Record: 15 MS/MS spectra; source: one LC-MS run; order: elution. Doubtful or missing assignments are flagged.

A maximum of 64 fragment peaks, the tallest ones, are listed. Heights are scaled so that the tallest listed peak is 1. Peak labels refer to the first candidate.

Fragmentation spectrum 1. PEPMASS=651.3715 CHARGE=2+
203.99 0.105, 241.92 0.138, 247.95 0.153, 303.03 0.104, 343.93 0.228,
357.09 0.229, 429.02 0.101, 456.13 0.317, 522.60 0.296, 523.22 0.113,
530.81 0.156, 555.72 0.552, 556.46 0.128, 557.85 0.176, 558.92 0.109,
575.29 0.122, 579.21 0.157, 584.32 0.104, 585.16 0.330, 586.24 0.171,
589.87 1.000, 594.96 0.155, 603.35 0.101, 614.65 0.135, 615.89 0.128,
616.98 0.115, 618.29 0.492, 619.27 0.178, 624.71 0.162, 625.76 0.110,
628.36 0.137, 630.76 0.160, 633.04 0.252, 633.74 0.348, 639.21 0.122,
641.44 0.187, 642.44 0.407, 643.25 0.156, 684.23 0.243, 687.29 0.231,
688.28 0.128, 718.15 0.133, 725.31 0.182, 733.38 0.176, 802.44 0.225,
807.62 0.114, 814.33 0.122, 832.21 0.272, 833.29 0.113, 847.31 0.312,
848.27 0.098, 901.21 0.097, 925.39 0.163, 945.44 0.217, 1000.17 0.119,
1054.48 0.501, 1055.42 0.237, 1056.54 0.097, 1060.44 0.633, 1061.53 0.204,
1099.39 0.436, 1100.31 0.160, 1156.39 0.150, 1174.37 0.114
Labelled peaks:
mz,ion
241.92,b2
247.95,y2
357.09,b3
530.81,y9 2+
594.96,y10 2+
618.29,y5
619.27,y5 isotope
642.44,prec-H2O 2+
684.23,b6
733.38,y6
814.33,y7-H2O
925.39,b8
945.44,y8
1054.48,b9
1055.42,b9 isotope
1060.44,y9
1061.53,y9 isotope
ID: LQDLVDKLQ[+0.9840]TK
Confidence in the match: very strong, 99%
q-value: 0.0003; Residues the ladder does not order: L4-V5, K7-L8, T10-K11

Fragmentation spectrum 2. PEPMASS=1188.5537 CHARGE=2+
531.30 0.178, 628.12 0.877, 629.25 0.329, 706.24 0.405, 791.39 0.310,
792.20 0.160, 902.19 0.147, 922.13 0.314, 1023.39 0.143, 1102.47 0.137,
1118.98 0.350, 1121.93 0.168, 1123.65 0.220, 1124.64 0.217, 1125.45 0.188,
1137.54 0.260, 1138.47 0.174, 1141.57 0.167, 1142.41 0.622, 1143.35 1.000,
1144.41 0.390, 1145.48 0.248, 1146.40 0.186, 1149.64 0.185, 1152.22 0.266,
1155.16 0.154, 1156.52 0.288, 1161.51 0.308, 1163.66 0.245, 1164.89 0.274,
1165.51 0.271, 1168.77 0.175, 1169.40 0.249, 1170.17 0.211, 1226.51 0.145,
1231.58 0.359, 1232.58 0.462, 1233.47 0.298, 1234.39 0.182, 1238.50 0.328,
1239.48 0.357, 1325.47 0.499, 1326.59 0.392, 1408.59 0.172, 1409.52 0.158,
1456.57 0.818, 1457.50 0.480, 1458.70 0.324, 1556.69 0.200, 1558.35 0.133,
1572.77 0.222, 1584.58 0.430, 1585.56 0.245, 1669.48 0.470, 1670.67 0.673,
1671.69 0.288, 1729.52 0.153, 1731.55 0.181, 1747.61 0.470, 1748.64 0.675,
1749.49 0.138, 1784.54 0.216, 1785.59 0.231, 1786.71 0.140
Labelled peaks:
mz,ion
531.30,y5
628.12,y6
629.25,y6 isotope
706.24,b6
791.39,y7
792.20,y7 isotope
902.19,b8-NH3
1023.39,y9
1137.54,b10
1138.47,b10 isotope
1238.50,y12
1325.47,y13
1326.59,y13 isotope
1456.57,y14
1457.50,y14 isotope
1584.58,b15
1585.56,b15 isotope
1669.48,y16
1747.61,b16
1784.54,y17
1785.59,y17 isotope
ID: KDLYAN[+0.9840]NVMSGGTTMYPGIADR as its M+1 isotope
Confidence in the match: moderate, 65%
Next best: KDLYANN[+0.9840]VMSGGTTMYPGIADR as its M+1 isotope (very weak, 20%)

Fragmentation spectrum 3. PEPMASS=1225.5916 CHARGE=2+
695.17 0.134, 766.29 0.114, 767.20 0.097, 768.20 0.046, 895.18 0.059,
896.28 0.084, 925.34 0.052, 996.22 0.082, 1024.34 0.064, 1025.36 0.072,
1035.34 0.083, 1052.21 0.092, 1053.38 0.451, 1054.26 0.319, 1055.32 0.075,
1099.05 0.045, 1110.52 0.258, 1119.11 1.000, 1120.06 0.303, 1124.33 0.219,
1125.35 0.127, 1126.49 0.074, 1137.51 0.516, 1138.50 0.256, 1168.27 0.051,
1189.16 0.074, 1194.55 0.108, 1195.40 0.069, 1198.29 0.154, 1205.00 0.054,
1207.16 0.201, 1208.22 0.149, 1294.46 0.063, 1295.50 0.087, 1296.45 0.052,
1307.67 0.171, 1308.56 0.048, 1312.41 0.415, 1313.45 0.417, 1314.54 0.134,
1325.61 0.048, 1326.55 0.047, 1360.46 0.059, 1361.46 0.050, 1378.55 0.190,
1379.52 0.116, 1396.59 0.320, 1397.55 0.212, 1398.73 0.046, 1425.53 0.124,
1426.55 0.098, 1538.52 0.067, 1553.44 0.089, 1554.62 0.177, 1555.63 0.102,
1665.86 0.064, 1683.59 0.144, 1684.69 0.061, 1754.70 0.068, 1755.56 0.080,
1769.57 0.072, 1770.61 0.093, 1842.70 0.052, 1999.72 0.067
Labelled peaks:
mz,ion
695.17,y7
766.29,y8
895.18,y9
896.28,b9
996.22,y10
1024.34,b10
1035.34,y11-H2O or y21 2+
1053.38,y11
1054.26,y11 isotope
1119.11,y23 2+
1124.33,y12
1125.35,y12 isotope
1137.51,b11
1138.50,b11 isotope
1294.46,y14-H2O
1295.50,y14-NH3
1296.45,y14-NH3 isotope
1307.67,b13-H2O
1312.41,y14
1313.45,y14 isotope
1325.61,b13
1326.55,b13 isotope
1378.55,b14-H2O
1379.52,b14-H2O isotope
1396.59,b14
1397.55,b14 isotope
1425.53,y15
1426.55,y15 isotope
1554.62,b16
1555.63,b16 isotope
1665.86,b17-H2O
1683.59,b17
1684.69,b17 isotope
1754.70,b18
1755.56,b18 isotope
1769.57,y18
1770.61,y18 isotope
1999.72,b21
ID: VIPAADLSEQISTAGTEASGTGN[+0.9840]MK as its M+1 isotope
Confidence in the match: strong, 90%
Residues the ladder does not order: V1-I2, P3-L7, S8-E9, S12-T13, S19-T21, G22-K25

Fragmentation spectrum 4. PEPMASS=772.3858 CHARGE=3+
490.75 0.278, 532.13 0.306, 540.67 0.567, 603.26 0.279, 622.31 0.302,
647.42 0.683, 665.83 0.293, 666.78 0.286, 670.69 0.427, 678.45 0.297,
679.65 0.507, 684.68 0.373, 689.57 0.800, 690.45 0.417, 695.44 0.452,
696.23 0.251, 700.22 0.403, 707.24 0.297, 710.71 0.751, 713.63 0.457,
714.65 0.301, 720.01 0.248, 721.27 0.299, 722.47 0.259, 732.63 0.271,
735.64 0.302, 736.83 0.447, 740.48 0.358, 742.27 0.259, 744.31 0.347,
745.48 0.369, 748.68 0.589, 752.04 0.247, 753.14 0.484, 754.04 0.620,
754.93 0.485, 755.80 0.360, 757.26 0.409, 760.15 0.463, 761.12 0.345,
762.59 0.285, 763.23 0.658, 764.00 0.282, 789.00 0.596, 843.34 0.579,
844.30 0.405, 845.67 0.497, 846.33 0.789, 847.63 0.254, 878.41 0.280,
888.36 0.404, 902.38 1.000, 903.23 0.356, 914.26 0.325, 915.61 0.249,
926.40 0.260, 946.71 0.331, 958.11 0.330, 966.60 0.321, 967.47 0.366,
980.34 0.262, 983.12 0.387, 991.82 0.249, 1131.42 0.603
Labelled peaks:
mz,ion
490.75,y8 2+
647.42,y11 2+
689.57,y5
690.45,y5 isotope
721.27,b7-NH3
789.00,y14 2+
843.34,y7
844.30,y7 isotope
846.33,y15 2+
878.41,b17 2+ or a9
902.38,y16 2+
966.60,y17 2+
980.34,y8
ID: APDVQLNAPDVDVHGPEWNLK as its M+1 isotope
Confidence in the match: moderate, 70%
Next best: APDVQLN[+0.9840]APDVDVHGPEWNLK (very weak, 10%); APDVQ[+0.9840]LNAPDVDVHGPEWNLK (very weak, 5%)

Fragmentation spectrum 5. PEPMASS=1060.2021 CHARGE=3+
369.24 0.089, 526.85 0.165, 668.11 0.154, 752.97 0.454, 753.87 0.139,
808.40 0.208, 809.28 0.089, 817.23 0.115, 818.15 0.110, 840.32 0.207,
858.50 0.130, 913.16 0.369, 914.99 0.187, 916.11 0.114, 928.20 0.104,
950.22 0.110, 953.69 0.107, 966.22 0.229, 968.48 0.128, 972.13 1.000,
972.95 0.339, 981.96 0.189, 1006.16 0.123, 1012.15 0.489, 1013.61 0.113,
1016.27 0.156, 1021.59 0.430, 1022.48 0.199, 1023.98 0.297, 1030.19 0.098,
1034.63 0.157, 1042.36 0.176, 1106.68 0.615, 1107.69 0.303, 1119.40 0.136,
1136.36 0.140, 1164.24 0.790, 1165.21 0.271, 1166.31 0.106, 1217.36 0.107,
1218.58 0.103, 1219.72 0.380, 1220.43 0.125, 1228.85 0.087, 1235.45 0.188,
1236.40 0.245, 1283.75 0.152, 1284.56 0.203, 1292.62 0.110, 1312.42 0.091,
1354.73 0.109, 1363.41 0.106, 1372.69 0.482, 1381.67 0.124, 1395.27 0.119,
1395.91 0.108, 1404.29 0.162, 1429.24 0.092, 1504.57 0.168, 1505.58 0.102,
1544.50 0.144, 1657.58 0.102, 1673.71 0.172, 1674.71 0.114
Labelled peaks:
mz,ion
526.85,y9 2+
668.11,y5
752.97,y13 2+
808.40,y14-H2O 2+
817.23,y14 2+
840.32,y7
950.22,b17 2+
966.22,b8
972.13,y17 2+
981.96,y26 3+
1021.59,y18 2+
1106.68,y20 2+
1119.40,b10-NH3
1136.36,b10
1164.24,y21 2+
1217.36,b11-H2O
1235.45,b11
1292.62,y23 2+
1381.67,b25 2+
1504.57,y13
1505.58,y13 isotope
1544.50,b14
1673.71,b15
1674.71,b15 isotope
ID: YASIC[+57.0215]QQN[+0.9840]GIVPIVEPEILPDGDHDLKR as its M+1 isotope
Confidence in the match: moderate, 80%
Next best: YASIC[+57.0215]QQ[+0.9840]N[+0.9840]GIVPIVEPEILPDGDHDLKR (very weak, 5%)

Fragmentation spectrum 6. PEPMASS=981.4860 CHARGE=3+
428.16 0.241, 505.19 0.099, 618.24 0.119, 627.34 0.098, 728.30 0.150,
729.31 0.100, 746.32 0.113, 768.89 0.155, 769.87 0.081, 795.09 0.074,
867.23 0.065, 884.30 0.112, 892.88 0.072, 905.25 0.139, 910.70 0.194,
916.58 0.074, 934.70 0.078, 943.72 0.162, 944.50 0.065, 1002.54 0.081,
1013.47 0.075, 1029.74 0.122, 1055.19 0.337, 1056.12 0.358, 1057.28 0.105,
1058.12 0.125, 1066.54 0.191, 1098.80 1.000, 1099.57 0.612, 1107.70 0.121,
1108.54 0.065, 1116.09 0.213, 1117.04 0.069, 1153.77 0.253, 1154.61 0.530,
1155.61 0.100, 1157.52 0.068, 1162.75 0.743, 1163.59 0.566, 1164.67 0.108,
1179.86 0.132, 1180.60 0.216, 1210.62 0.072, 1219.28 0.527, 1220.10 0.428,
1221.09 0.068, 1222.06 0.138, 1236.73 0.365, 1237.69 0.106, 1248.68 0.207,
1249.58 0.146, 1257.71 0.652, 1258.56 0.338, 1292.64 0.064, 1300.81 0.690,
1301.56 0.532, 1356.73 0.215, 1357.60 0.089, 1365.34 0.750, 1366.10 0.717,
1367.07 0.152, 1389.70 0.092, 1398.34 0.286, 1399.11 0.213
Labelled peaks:
mz,ion
505.19,b4
618.24,b5
627.34,y6
746.32,b6
795.09,y16 2+
910.70,y25 3+
943.72,y26 3+
1055.19,y20 2+
1098.80,y21 2+
1153.77,y22-H2O 2+
1162.75,y22 2+
1219.28,y23 2+
1300.81,y24 2+
1365.34,y25 2+
1398.34,b26 2+
ID: IVEYLQSYDEITAMTGDGVNDAPALKK as its M+1 isotope
Confidence in the match: moderate, 75%
Next best: IVEYLQSYDEITAMTGDGVN[+0.9840]DAPALKK (very weak, 10%)

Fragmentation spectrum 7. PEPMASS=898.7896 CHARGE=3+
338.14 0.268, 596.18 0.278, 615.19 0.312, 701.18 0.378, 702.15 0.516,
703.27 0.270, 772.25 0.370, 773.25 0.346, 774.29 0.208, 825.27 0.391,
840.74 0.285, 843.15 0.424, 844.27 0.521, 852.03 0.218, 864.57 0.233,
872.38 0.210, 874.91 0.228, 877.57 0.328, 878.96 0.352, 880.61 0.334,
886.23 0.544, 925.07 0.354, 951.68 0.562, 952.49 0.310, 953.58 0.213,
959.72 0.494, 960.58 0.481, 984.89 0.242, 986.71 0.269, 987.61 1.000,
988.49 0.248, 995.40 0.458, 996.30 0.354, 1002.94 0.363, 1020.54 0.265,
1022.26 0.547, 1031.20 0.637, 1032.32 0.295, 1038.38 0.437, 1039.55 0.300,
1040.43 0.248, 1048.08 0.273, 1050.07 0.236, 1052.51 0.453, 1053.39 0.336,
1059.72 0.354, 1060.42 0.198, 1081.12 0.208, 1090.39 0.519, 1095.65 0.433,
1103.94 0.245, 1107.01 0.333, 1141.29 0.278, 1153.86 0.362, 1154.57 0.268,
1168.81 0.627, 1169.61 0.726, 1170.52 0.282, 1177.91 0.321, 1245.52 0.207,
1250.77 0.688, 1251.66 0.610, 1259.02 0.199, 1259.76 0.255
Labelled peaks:
mz,ion
338.14,y2
596.18,y4-H2O or b7-NH3
701.18,y5
772.25,y6
840.74,y23 3+
843.15,y7
864.57,y24 3+
1168.81,y21 2+
1177.91,b23 2+
1259.76,b24 2+
ID: TAIAKAGYTDQVVIGM[+15.9949]DVAASEFYR as its M+2 isotope
Confidence in the match: weak, 50%

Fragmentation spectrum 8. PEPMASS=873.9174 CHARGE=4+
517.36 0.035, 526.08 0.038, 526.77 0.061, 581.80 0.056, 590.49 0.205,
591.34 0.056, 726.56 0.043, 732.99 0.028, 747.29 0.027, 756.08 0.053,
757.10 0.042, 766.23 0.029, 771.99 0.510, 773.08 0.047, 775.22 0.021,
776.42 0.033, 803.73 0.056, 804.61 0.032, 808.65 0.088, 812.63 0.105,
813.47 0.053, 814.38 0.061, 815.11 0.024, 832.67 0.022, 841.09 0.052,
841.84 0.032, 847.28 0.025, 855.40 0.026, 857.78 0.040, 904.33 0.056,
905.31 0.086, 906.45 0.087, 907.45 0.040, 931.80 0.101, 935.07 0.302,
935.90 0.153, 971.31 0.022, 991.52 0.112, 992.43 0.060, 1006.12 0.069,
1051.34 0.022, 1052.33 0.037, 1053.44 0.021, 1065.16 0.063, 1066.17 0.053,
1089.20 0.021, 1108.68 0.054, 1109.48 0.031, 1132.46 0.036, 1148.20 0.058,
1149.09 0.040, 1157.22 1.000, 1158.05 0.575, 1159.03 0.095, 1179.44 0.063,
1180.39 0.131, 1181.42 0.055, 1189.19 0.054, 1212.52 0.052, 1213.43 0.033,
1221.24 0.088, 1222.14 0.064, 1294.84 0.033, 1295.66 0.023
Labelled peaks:
mz,ion
590.49,b9 2+
771.99,y21 3+
808.65,y22-H2O 3+
812.63,b13 2+
904.33,b7
906.45,y16 2+ or b15 2+
935.07,y17 2+ or y25 3+
991.52,y18 2+
1065.16,y19 2+
1108.68,y20 2+
1157.22,y21 2+
1179.44,b9
1221.24,y22 2+
1294.84,y23 2+
ID: FRC[+57.0215]PETLFQPSFIGMESAGIHETTYNSIMK as its M+1 isotope
Confidence in the match: very weak, 35%

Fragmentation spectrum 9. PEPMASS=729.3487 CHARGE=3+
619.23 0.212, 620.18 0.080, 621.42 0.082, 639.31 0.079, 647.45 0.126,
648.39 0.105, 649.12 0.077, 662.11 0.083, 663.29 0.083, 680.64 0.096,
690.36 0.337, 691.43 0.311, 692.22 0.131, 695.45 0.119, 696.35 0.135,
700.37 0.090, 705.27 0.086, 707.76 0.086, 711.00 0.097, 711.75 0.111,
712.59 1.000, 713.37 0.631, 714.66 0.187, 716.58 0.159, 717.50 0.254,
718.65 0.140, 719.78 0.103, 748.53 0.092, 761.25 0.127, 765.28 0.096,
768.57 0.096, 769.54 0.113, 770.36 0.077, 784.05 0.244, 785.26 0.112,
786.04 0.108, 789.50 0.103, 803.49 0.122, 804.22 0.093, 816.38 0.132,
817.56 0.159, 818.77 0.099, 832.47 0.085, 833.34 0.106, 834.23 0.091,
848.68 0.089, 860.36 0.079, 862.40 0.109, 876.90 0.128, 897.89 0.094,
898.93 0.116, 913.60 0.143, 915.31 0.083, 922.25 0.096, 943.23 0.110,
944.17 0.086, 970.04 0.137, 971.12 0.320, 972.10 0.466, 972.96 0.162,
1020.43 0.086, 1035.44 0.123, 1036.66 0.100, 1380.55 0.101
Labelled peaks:
mz,ion
619.23,y5
620.18,y5 isotope
690.36,y6
712.59,b6
748.53,b14 2+
784.05,b15 2+
803.49,y7
860.36,y8
876.90,b17 2+
922.25,y17 2+
ID: NDLQLQVQAEADGLADAEER as its M+1 isotope
Confidence in the match: moderate, 80%

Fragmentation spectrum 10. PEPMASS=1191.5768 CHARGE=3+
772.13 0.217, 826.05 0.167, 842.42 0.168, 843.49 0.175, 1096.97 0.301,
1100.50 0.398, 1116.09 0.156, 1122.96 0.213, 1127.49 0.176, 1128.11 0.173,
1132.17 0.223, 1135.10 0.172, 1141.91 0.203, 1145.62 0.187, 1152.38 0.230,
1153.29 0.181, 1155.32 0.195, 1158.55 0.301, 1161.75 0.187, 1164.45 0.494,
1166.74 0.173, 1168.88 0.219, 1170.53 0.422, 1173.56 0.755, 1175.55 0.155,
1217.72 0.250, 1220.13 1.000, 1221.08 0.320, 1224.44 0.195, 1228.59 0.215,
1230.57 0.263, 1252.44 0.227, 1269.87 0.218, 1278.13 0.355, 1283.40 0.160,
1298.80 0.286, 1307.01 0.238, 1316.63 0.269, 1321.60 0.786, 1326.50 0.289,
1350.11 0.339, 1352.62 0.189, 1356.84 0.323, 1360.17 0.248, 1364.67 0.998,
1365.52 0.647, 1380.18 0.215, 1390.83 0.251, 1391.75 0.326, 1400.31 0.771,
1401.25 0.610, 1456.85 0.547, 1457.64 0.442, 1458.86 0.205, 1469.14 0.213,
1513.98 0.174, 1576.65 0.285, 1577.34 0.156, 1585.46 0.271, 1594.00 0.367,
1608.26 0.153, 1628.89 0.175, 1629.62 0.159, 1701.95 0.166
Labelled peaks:
mz,ion
1220.13,y21 2+
1230.57,b12
1321.60,y23 2+
1364.67,y24 2+
1400.31,y25 2+
1456.85,y26 2+
1628.89,y29 2+
ID: SEVAC[+57.0215]LLASSDPLAQISEDKPYAELWMGTHPR as its M+1 isotope
Confidence in the match: moderate, 80%
Next best: SEVAC[+57.0215]LLASSDPLAQ[+0.9840]ISEDKPYAELWMGTHPR (very weak, 5%)

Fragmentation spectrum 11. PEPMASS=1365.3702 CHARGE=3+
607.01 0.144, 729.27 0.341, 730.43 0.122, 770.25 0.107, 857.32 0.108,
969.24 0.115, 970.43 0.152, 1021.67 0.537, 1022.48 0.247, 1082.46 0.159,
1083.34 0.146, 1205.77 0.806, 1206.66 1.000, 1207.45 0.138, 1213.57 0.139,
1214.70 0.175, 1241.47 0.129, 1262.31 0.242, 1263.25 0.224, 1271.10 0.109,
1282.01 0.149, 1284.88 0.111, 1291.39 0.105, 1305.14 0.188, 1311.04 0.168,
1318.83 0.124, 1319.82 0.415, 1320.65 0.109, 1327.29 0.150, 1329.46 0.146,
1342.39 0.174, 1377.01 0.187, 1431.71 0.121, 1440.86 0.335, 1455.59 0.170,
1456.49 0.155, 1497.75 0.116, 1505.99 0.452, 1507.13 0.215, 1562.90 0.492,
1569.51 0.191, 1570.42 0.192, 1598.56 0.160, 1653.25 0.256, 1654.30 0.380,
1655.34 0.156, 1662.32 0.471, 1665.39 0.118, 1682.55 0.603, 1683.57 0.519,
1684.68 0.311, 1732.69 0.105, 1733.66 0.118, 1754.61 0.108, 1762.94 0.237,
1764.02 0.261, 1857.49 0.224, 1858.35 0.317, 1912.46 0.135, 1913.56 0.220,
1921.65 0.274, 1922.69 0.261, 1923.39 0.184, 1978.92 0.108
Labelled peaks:
mz,ion
607.01,y10 2+ or b11 2+
729.27,y6
730.43,y6 isotope
770.25,b7
857.32,y7
969.24,b9
970.43,y8
1021.67,y17 2+
1082.46,b10
1205.77,y21 2+
1213.57,b11
1262.31,y22 2+
1319.82,y23 2+
1327.29,b24 2+
1342.39,b12
1440.86,y25 2+ or y12
1455.59,b13
1456.49,b13 isotope
1505.99,y26 2+
1562.90,y27 2+
1569.51,y13
1570.42,y13 isotope
1598.56,y28 2+
1662.32,y29 2+
1682.55,b30 2+
1732.69,y14
1733.66,y14 isotope
1857.49,y33 2+
1978.92,y35 2+
ID: HLEGMSDQAIMELN[+0.9840]LPTGIPIVYELDQNLKPTKPMR as its M+1 isotope
Confidence in the match: strong, 90%
Residues the ladder does not order: L2-E3, G4-D7, P16-I19, P20-V22, L25-N28, P31-R36

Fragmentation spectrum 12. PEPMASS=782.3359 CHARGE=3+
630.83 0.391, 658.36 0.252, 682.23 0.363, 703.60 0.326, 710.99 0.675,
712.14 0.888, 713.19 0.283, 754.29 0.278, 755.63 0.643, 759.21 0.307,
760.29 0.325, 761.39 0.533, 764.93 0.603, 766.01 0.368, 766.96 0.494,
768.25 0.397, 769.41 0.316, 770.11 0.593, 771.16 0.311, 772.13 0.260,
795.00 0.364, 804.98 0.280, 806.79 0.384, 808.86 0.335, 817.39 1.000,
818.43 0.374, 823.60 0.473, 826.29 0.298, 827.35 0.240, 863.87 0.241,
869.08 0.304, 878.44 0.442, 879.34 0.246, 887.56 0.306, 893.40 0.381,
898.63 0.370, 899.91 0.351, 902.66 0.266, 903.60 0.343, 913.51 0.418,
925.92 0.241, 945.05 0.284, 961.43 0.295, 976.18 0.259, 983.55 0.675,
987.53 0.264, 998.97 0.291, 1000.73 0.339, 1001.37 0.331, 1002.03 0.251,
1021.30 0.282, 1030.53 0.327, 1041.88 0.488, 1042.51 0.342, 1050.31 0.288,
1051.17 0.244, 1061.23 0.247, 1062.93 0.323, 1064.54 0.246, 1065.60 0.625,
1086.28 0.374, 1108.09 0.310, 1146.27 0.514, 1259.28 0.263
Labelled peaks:
mz,ion
682.23,b5
703.60,b11 2+
712.14,y6
713.19,y6 isotope
817.39,b13 2+
898.63,b14 2+
1086.28,y9
1146.27,b9
1259.28,b10
ID: C[+57.0215]N[+0.9840]ENYTTDFIFNLYSEEGK
Confidence in the match: very weak, 20%
Next best: C[+57.0215]NEN[+0.9840]YTTDFIFNLYSEEGK (very weak, 15%)

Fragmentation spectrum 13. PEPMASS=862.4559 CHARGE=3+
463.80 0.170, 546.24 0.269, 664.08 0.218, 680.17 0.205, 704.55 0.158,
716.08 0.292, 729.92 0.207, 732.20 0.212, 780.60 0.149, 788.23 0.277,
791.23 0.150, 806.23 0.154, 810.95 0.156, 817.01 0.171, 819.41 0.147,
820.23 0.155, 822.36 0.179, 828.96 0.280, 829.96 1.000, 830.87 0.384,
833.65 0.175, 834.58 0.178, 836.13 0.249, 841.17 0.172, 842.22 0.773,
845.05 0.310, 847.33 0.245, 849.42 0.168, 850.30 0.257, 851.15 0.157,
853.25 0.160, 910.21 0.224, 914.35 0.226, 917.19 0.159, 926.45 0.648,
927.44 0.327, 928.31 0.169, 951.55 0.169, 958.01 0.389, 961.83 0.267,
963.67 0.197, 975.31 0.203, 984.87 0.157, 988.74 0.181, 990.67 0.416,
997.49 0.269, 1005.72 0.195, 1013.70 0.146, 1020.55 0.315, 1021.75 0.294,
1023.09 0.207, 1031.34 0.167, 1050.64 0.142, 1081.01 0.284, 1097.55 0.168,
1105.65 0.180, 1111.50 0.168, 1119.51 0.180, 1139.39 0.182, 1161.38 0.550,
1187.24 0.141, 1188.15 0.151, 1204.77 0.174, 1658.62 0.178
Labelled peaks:
mz,ion
463.80,y9 2+
546.24,y5 or b5
780.60,b14 2+
829.96,b15 2+
926.45,y9
927.44,y9 isotope
1031.34,b9
1658.62,b15
ID: TSIEDQDELSSLLQVPLVAGTVNR as its M+1 isotope
Confidence in the match: very weak, 25%

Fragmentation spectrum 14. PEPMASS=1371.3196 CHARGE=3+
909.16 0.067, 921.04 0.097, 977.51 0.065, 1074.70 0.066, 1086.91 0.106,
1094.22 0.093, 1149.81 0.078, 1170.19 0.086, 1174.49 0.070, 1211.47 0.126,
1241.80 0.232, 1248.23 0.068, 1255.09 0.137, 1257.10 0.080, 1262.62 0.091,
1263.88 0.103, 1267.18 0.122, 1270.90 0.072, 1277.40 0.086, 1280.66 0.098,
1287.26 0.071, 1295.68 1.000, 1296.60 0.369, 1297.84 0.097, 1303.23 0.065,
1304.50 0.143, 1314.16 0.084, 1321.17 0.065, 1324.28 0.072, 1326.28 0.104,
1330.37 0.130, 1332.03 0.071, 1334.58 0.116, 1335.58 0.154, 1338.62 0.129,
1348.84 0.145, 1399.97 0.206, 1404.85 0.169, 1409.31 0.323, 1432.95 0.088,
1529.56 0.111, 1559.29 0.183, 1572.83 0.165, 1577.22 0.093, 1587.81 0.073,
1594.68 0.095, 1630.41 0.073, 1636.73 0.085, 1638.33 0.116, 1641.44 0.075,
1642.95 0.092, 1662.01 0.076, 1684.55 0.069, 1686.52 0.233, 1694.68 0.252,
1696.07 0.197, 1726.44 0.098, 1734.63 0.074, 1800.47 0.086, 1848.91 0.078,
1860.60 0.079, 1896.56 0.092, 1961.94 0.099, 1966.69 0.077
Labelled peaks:
mz,ion
1174.49,b19 2+
1287.26,b21-H2O 2+
1295.68,y12
1296.60,y12 isotope
1409.31,b23 2+
1572.83,b26-H2O 2+
1577.22,y27 2+
1638.33,b27 2+
1641.44,y28 2+
1694.68,b28 2+
1734.63,b14
1800.47,b30 2+
1848.91,b31 2+
1896.56,b32-H2O 2+
ID: KQ[+0.9840]GEEEEEEEEEEEEEILEENLLPFTIIPNPLAGR
Confidence in the match: very weak, 20%
Next best: KQGEEEEEEEEEEEEEILEEN[+0.9840]LLPFTIIPNPLAGR (very weak, 15%); KQGEEEEEEEEEEEEEILEENLLPFTIIPNPLAGR as its M+1 isotope (very weak, 5%)

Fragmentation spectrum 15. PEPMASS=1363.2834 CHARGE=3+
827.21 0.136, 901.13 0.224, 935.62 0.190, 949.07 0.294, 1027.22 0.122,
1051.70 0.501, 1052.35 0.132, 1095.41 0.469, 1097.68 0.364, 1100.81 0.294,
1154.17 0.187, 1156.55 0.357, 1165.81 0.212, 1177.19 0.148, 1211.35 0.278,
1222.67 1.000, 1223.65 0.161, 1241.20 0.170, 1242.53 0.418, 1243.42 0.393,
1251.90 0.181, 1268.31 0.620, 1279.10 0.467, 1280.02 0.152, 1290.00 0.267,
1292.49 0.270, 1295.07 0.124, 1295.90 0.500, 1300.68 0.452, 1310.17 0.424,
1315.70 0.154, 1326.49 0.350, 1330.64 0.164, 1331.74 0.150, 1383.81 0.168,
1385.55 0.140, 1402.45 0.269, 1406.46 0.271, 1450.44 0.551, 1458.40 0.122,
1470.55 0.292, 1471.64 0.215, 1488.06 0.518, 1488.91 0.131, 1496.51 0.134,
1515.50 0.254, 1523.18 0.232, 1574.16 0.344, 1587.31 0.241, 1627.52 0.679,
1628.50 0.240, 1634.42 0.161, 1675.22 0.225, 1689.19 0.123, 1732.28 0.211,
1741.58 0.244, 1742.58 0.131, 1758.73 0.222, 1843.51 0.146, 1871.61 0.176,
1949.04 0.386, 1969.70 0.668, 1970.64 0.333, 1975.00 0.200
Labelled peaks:
mz,ion
827.21,b8
901.13,y16 2+
1027.22,b10
1051.70,y19 2+
1095.41,y9
1100.81,y20 2+
1165.81,y21 2+
1222.67,y22 2+
1242.53,y10
1243.42,y10 isotope
1268.31,b12
1279.10,y23 2+
1470.55,y12
1471.64,y12 isotope
1496.51,b28 2+
ID: SLGQNPTEAELQDM[+15.9949]INEVDADGN[+0.9840]GTIDFPEFLTMMAR as its M+1 isotope
Confidence in the match: moderate, 80%
Next best: SLGQNPTEAELQDM[+15.9949]IN[+0.9840]EVDADGNGTIDFPEFLTMMAR as its M+1 isotope (very weak, 5%)

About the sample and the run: The digestion used trypsin. Fragmentation was carried out by CID. Low-resolution MS/MS; allow 0.5 m/z on fragment masses.